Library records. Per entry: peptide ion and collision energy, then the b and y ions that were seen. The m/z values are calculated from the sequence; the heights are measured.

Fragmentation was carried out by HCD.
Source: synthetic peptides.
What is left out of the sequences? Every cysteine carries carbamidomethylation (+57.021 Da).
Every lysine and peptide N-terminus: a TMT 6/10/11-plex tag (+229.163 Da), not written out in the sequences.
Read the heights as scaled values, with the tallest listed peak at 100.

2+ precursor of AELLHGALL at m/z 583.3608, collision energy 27
245.19	3	y2
373.24	1	y4
397.24	18	b5(2+)
425.75	41	b6(2+)
430.25	1	b2
461.27	100	b7(2+)
510.30	5	y5
517.81	58	b8(2+)
543.33	4	b3
656.42	15	b4
793.48	5	b5

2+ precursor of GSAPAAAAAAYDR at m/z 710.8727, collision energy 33
175.12	100	y1
287.19	16	b1
290.15	4	y2
374.22	30	b2
445.26	62	b3
453.21	3	y3
488.75	1	y10(2+)
524.25	3	y4
542.31	1	b4
595.28	5	y5
613.35	12	b5
666.32	5	y6
684.39	17	b6
737.36	7	y7
755.42	19	b7
808.39	7	y8
826.46	18	b8
879.43	5	y9
897.50	18	b9
968.54	15	b10
976.48	52	y10
1047.52	9	y11
1134.55	8	y12
1246.63	27	b12

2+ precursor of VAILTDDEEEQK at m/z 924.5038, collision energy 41
329.24	66	b1
376.28	26	y1
400.28	100	b2
504.33	17	y2
513.36	47	b3
626.44	16	b4
633.38	11	y3
727.49	3	b5
762.42	6	y4
842.52	6	b6
891.46	7	y5
957.55	8	b7
1006.49	6	y6
1086.59	3	b8
1121.52	3	y7
1215.63	3	b9
1222.56	4	y8
1335.65	3	y9
1344.67	1	b10
1519.77	2	y11

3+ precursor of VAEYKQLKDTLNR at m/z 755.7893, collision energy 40
175.12	51	y1
289.16	6	y2
329.24	43	b1
400.28	22	b2
402.25	9	y3
503.29	100	y4
525.32	8	b5(2+)
529.32	25	b3
589.35	5	b6(2+)
618.32	7	y5
645.89	4	b7(2+)
692.38	8	b4
787.49	4	y9(2+)
869.02	7	y10(2+)
882.04	17	b9(2+)
932.56	4	b10(2+)
933.55	4	y11(2+)
969.06	13	y12(2+)
975.58	5	y6
1046.12	16	b12(2+)
1049.64	4	b5
1088.66	5	y7
1177.70	3	b6

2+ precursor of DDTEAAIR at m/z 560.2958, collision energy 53
175.12	93	y1
288.20	8	y2
345.20	35	b1
359.24	4	y3
430.28	16	y4
460.22	100	b2
559.32	3	y5
561.27	47	b3
660.37	7	y6
690.31	78	b4
761.35	14	b5
775.39	3	y7

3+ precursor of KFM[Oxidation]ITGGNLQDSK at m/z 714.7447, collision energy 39
232.16	2	y2(2+)
294.22	11	b1(2+)
367.75	20	b2(2+)
376.28	24	y1
441.27	25	b3(2+)
463.31	100	y2
497.81	7	b4(2+)
548.34	8	b5(2+)
576.85	4	b6(2+)
578.33	59	y3
587.43	15	b1
605.36	8	b7(2+)
662.38	22	b8(2+)
706.39	41	y4
718.92	4	b9(2+)
734.50	6	b2
819.48	12	y5
840.46	4	b11(2+)
881.53	3	b3
933.52	3	y6
990.54	6	y7
1047.56	16	y8
1148.61	9	y9
1261.69	4	y10

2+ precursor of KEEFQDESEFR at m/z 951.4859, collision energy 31
175.12	34	y1
322.19	75	y2
451.23	3	y3
538.26	35	y4
587.43	25	b1
618.34	17	b6(2+)
667.30	100	y5
682.86	7	b7(2+)
716.47	18	b2
726.37	7	b8(2+)
782.33	8	y6
790.90	21	b9(2+)
845.51	22	b3
864.43	16	b10(2+)
910.39	5	y7
992.58	7	b4
1057.46	20	y8
1120.64	8	b5
1186.50	13	y9
1235.67	75	b6
1315.54	14	y10
1364.71	17	b7
1451.74	4	b8
1580.78	22	b9
1727.85	10	b10

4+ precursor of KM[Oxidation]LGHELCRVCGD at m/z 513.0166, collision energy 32
134.04	33	y1
191.07	28	y2
294.22	6	b1(2+)
347.88	44	b5(3+)
351.10	21	y3
367.74	8	b2(2+)
390.90	62	b6(3+)
424.28	9	b3(2+)
428.59	13	b7(3+)
440.19	6	y7(2+)
450.17	2	y4
452.79	56	b4(2+)
481.93	3	b8(3+)
504.72	1	y8(2+)
521.32	100	b5(2+)
533.97	28	b9(3+)
566.99	8	b10(3+)
573.24	4	y9(2+)
585.84	31	b6(2+)
601.76	2	y10(2+)
606.27	14	y5
620.33	16	b11(3+)
639.34	12	b12(3+)
642.38	3	b7(2+)
766.30	69	y6
879.38	50	y7
1008.42	22	y8